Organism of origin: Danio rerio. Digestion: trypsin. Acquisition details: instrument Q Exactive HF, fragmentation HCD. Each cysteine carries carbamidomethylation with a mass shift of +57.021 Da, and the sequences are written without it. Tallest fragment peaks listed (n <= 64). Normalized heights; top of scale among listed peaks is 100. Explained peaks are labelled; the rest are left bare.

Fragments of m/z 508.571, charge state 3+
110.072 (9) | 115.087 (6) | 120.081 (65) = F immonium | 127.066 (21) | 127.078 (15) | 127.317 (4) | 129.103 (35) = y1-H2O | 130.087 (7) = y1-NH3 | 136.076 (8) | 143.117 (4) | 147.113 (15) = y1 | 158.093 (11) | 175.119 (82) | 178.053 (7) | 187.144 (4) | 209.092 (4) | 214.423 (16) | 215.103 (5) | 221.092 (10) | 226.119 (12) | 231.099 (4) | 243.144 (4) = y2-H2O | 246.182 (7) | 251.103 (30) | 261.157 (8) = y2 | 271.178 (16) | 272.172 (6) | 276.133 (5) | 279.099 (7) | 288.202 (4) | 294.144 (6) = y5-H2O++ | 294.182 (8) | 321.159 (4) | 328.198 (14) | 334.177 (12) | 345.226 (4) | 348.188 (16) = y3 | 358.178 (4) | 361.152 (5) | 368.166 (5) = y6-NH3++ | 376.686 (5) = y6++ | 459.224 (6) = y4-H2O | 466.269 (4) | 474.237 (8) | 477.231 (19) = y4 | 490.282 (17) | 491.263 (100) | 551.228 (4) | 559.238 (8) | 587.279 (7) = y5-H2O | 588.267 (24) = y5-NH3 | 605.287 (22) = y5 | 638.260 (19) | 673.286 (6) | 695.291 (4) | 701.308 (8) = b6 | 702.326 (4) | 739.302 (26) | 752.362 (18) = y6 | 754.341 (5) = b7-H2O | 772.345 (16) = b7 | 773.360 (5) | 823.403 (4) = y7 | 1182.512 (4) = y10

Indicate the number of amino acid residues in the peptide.
The peptide has 13 residues.

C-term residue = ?
Lysine (K)

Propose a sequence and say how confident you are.
VNKDDEAFQESNK (confidence 99%)

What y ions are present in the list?
y1, y2, y3, y4, y5, y6, y7 and y10.

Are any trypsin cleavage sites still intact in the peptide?
1, on the C-terminal side of K3.

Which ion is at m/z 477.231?
m/z 477.231 corresponds to y4, i.e. the last 4 residues (ESNK), charge 1+.